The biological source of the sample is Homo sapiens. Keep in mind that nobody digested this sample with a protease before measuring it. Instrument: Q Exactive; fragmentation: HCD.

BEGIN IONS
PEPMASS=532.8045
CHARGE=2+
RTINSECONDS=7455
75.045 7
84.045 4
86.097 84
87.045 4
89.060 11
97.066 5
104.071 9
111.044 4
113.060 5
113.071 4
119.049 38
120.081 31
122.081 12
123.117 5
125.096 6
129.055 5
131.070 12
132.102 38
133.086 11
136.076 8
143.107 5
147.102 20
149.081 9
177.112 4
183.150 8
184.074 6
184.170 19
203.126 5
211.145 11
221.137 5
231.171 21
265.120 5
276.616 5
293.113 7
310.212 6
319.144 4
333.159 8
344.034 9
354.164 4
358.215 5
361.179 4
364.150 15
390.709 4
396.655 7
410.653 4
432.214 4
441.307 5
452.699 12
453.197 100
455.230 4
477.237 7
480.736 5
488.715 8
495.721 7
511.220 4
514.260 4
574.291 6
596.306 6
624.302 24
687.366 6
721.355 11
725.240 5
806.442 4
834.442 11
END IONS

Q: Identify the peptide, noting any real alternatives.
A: YEALFPLVL
P(correct): 99%
Other contenders: none

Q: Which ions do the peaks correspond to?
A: 86.10: imm. L/I, 132.10: y1, 120.08: imm. F, 624.30: b5, 231.17: y2, 364.15: b3, 721.36: b6, 834.44: b7, 136.08: imm. Y, 293.11: b2, 477.24: b4, 596.31: a5, 310.21: int(PLV), 265.12: a2, 441.31: y4, 358.22: int(LFP), 84.05: imm. E-H2O, 806.44: a7